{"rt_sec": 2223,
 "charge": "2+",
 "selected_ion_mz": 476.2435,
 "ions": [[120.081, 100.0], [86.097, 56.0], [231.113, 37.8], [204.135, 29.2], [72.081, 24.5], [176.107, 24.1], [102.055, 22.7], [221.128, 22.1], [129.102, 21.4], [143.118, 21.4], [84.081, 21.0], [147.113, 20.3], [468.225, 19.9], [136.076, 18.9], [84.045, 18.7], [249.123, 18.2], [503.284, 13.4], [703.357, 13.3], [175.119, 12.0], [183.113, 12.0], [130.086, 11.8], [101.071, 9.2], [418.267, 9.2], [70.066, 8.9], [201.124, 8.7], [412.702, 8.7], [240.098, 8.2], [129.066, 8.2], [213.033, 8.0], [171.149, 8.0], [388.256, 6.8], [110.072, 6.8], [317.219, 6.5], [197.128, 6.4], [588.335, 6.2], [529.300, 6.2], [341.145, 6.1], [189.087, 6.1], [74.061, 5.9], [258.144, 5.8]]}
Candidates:
1) FTDAELQK (high, 98%)
Modifications: none
Monoisotopic mass: 950.4709 Da
Precursor error: +1.6 ppm
Explained intensity: 59%
Source protein: Transcription termination factor, mitochondrial (mTTF, Q9V3F3)
Organism: Drosophila melanogaster
Neutral mass: 950.472 Da
Order not fixed by the main ion series: F1-T2, A4-E5, L6-Q7
Fragment annotation:
y1 147.11
y3 388.26
y5 588.34
y6 703.36
b2 249.12
y1-H2O 129.10
y1-NH3 130.09
y2-NH3 258.14
b2-H2O 231.11
a2 221.13
immonium T 74.06
immonium E-H2O 84.05
immonium K-NH3 84.08
immonium L/I 86.10
immonium Q 101.07
immonium E 102.06
immonium F 120.08

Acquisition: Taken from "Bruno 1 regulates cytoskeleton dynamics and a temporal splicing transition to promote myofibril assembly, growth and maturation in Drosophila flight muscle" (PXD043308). Sample organism: Drosophila melanogaster. The study examines how the CELF family RNA-binding protein Bruno 1 (Bru1) controls myofibril assembly, growth and maturation and a developmental splicing transition in Drosophila indirect flight muscle. Whole-proteome label-free mass spectrometry compared control (w1118) and bru1 mutant (bru1M2) flight muscle at 72 h after puparium formation and in 1-day adults, with 4 biological replicates per genotype, alongside mRNA-Seq. Conditions of this sample: material: flight muscle. Digestion of the proteins employed trypsin. Fragment spectra were generated by HCD and measured on Q Exactive HF.